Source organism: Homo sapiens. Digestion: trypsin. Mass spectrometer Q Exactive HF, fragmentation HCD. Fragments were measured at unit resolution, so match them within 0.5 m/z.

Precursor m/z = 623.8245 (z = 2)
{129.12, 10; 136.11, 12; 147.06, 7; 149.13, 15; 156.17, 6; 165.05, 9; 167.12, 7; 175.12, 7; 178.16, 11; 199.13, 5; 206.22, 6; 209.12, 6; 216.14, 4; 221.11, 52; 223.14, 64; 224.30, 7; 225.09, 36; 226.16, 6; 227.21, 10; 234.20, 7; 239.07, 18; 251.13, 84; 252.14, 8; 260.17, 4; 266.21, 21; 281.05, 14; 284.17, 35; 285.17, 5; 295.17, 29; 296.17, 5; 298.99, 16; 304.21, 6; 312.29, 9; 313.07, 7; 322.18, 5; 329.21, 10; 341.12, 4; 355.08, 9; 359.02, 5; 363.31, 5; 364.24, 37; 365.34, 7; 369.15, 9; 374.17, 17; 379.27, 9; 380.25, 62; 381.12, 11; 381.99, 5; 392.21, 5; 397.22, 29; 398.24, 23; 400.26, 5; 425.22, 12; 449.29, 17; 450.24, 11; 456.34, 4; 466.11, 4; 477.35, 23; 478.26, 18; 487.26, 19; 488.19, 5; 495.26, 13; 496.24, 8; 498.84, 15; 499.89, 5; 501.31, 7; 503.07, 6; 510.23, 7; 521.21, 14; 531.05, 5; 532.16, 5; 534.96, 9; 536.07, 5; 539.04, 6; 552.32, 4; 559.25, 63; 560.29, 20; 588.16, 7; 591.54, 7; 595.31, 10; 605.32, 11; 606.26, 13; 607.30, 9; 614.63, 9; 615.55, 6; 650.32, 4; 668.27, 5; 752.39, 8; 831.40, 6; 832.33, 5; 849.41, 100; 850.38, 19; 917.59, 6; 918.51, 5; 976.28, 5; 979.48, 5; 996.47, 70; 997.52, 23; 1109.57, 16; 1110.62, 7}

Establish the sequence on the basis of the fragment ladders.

Precursor: m/z 623.8245; charge: 2+; neutral mass: 1245.634 Da.

y-ion ladder, read starting at the C-terminus, from H2O plus a proton (19.018):
y1 175.12: +156.10 = R
y3 329.21: +154.09 = a gap that fits G + P (order open)
y4 400.26: +71.05 = A
y5 487.26: +87.00 = S
y7 752.39: +265.13 = a gap that fits H + K/Q (order open)
y8 849.41: +97.02 = P
y9 996.47: +147.06 = F
y10 1109.57: +113.10 = L/I
The whole peptide (MH+) lies 137.07 above the last y ion, matching H

For the b series, read from the N-terminus and start from a proton (1.007):
b2 251.13: +250.12 = a gap that fits H + L/I, or S + Y (order open)
b3 398.24: +147.11 = F
b4 495.26: +97.02 = P

These singly charged ions give only part of the sequence: HLFP<gap 265.13>SA<gap 154.09>R. L is written for L/I.

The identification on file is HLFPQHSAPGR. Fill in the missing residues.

QH accounts for the 265.13 gap (calc. 265.117).
PG accounts for the 154.09 gap (calc. 154.074).
The whole peptide comes to 1245.637 Da, against 1245.634 measured.

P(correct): 99%
Fragment assignments:
* 175.12 = y1+
* 223.14 = a2+
* 251.13 = b2+
* 329.21 = y3+
* 380.25 = b3-H2O+
* 381.12 = b3-H2O+ iso1
* 398.24 = b3+
* 400.26 = y4+
* 425.22 = y8++
* 487.26 = y5+
* 488.19 = y5+ iso1
* 495.26 = b4+
* 498.84 = y9++
* 595.31 = a5+
* 605.32 = b5-H2O+
* 606.26 = b5-NH3+ or y6-H2O+
* 752.39 = y7+
* 831.40 = y8-H2O+
* 849.41 = y8+
* 850.38 = y8+ iso1
* 979.48 = y9-NH3+
* 996.47 = y9+
* 1109.57 = y10+
* 1110.62 = y10+ iso1